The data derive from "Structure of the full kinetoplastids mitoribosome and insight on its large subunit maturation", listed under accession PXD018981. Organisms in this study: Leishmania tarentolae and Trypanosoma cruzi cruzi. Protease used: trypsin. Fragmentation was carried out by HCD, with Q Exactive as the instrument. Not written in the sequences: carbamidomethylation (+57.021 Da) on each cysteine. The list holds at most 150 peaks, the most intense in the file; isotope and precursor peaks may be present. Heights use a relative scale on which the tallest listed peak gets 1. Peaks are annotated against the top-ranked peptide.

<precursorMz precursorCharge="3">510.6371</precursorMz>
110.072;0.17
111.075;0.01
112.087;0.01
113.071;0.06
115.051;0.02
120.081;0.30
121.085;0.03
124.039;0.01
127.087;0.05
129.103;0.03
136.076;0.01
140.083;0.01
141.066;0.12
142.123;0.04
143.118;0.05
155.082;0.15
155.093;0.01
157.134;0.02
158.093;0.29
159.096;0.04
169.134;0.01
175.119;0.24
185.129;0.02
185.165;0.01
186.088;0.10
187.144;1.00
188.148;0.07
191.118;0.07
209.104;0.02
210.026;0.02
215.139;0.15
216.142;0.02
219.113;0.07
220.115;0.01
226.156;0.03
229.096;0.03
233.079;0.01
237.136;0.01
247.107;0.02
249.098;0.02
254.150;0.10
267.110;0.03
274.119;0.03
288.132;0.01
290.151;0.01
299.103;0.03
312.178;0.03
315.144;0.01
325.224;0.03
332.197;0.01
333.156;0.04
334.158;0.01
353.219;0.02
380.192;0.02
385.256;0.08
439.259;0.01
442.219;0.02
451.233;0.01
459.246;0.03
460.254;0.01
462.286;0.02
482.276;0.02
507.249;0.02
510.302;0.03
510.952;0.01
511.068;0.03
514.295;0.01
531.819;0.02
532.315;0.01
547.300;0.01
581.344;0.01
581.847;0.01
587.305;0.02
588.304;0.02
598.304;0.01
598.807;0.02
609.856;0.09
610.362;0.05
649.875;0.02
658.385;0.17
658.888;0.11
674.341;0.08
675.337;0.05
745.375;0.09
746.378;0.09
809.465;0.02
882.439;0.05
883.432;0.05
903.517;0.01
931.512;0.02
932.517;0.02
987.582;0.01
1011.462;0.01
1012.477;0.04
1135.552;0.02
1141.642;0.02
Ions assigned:
- H immonium, 110.072
- H immonium isotope, 111.075
- R-NH3 immonium, 112.087
- int PG-CO, 127.087
- int PG, 155.082
- y1-NH3+, 158.093
- y1-NH3+ isotope, 159.096
- y1+, 175.119
- a2+, 187.144
- a2+ isotope, 188.148
- b2+, 215.139
- b2+ isotope, 216.142
- int VH, 237.136
- int PGV, 254.150
- int PGVV, 353.219
- y3+, 385.256
- y12+++, 439.259
- y8++, 482.276
- y4+, 514.295
- y9++, 531.819
- int PGVVHG, 547.300
- y10++, 581.344
- y10++ isotope, 581.847
- y11++, 609.856
- y11++ isotope, 610.362
- y12-NH3++, 649.875
- y12++, 658.385
- y12++ isotope, 658.888
- y7-NH3+, 809.465
Assignment: TLPGVVHGVREPLR (confidence 0.99)
Mods: none; Elemental formula: C68H116N22O18; Bonds covered: 8 of 13; Measured neutral mass: 1528.889 Da
Apparently also in the isolation window: NAFALEHASQFHR (3+), giving b2+ 186.088, y2+ 312.178, b3+ 333.156, y3+ 459.246, y4+ 587.305, y5+ 674.341, y6+ 745.375, y7+ 882.439